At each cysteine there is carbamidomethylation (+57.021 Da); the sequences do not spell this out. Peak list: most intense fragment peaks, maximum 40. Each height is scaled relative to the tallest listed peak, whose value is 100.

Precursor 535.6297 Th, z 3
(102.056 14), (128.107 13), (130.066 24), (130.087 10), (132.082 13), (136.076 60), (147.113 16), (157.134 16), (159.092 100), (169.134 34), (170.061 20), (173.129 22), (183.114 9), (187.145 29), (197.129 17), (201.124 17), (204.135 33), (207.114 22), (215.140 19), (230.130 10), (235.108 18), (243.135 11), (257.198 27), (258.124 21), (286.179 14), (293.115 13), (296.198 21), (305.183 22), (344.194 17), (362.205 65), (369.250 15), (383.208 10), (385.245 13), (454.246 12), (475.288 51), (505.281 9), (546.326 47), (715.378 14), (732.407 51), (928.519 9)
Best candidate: VTIAYEPVWAIGTGK
Match confidence: 0.99
Chemical formula: C76H117N17O21; Precursor error: +3.9 ppm; Explained intensity: 85%; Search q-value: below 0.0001; Measured neutral mass: 1603.867 Da; Order not fixed by the main ion series: V1-T2, I3-A4, Y5-E6, P7-V8
Peak assignments: {"147.113": "y1", "204.135": "y2", "305.183": "y3", "362.205": "y4", "475.288": "y5", "546.326": "y6", "732.407": "y7", "928.519": "y9", "201.124": "b2", "385.245": "b4", "130.087": "y1-NH3", "344.194": "y4-H2O", "715.378": "y7-NH3", "183.114": "b2-H2O", "296.198": "b3-H2O", "173.129": "a2", "169.134": "internal PV-CO", "187.145": "internal TI-CO", "197.129": "internal PV", "207.114": "internal AY-CO", "215.140": "internal TI", "230.130": "internal WA-CO", "235.108": "internal AY", "258.124": "internal WA", "286.179": "internal TIA", "293.115": "internal YE", "383.208": "internal PVW", "454.246": "internal PVWA", "102.056": "Imm-E", "136.076": "Imm-Y", "159.092": "Imm-W"}

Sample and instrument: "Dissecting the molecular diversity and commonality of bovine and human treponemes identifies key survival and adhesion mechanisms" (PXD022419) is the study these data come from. Experimental condition: material: cell pellet. The digestion used trypsin. The mass spectrometer was Q Exactive.